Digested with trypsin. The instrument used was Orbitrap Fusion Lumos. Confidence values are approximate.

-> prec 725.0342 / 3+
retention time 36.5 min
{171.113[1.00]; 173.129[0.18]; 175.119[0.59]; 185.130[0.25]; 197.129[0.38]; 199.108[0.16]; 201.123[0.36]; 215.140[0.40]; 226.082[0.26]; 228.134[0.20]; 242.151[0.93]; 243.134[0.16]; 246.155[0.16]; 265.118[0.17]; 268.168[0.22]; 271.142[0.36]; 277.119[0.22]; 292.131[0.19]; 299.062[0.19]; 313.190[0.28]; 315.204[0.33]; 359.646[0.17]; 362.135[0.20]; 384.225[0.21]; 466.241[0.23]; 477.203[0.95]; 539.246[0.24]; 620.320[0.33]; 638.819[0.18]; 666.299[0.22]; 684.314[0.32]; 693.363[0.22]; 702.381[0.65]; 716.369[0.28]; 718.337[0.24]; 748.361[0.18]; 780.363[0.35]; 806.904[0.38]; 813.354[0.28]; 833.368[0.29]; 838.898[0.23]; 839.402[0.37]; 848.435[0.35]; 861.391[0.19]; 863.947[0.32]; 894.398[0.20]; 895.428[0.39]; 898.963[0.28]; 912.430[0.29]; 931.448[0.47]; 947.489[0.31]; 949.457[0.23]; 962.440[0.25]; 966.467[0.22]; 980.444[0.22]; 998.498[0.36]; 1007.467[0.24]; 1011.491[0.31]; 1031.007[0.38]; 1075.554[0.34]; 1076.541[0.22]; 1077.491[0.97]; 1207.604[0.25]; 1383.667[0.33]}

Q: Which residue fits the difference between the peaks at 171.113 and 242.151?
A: Taking the difference yields 71.038, in agreement with alanine (A), residue mass 71.037.

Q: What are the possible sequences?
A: LGAAALTQGNHQVVEM[+15.9949]AYQR
Est. probability: 99%

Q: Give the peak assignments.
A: 171.113 = b2 | 175.119 = y1 | 242.151 = b3 | 271.142 = internal GAAA | 313.190 = b4 | 384.225 = b5 | 466.241 = y3 | 620.320 = y5-64 | 638.819 = y10^2 | 684.314 = y5 | 813.354 = y6 | 838.898 = y14^2 | 839.402 = y14^2+i | 894.398 = y7-18 | 895.428 = y15^2 | 912.430 = y7 | 966.467 = y17^2 | 1011.491 = y8 | 1075.554 = y9-64

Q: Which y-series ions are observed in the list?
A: y1, y3, y5, y6, y7, y8, y10, y14, y15 and y17.

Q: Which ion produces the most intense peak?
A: Assignment for m/z 171.113: b2, i.e. the first 2 residues (LG), charge 1+.

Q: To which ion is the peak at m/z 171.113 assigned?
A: m/z 171.113 is identified as b2, representing the first 2 residues (LG), charge 1+.

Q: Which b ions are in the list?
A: b2, b3, b4 and b5.